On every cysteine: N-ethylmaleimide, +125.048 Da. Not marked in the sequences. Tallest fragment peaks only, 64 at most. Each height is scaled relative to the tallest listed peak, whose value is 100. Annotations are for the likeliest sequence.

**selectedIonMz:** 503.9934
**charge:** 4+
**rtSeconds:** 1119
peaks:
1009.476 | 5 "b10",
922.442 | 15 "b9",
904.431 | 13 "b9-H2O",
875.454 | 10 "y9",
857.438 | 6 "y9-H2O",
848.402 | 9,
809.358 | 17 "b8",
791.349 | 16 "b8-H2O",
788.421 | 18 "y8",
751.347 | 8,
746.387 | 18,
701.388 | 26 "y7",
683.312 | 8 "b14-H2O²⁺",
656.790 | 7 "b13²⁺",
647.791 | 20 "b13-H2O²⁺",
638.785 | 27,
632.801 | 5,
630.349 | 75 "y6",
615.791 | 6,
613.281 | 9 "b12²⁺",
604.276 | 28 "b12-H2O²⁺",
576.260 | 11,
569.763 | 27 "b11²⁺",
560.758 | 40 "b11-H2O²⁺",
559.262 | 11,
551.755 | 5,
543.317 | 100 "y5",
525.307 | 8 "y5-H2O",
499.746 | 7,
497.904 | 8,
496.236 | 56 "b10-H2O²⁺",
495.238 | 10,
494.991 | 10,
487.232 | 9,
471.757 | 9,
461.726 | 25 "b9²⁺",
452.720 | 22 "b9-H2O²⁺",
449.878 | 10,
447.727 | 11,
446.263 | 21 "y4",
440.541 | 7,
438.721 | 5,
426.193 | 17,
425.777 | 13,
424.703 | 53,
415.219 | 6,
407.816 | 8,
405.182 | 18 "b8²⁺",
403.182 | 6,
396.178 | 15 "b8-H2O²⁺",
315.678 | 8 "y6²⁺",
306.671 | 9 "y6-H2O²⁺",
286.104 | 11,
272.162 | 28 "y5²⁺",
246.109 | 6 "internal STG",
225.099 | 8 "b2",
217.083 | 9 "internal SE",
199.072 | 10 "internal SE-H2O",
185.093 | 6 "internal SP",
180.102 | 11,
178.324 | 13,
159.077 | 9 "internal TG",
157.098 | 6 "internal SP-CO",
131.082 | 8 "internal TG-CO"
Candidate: SHTHSTGTISESSASPPTTK (99%)
Elemental formula: C82H133N25O34
Calculated monoisotopic mass: 2011.9447 Da
Precursor error: -0.1 ppm
Intensity explained: 69%
Bonds covered: 10 of 19
Protein: 2-(3-amino-3-carboxypropyl)histidine synthase subunit 2 (FGENESH: predicted gene_3.567, A0A0K3CCG8)
Species: Rhodotorula toruloides
Order not fixed by the main ion series: S1-H2, T3-T8, P17-K20

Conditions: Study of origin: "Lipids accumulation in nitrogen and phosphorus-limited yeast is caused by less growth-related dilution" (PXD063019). The study's record names Yarrowia lipolytica and Rhodotorula toruloides. The sample: strain: IFO0880; material: cells; method: label-free data-dependent acquisition, Orbitrap Fusion Lumos. Proteins were digested with trypsin. Dissociation method: HCD.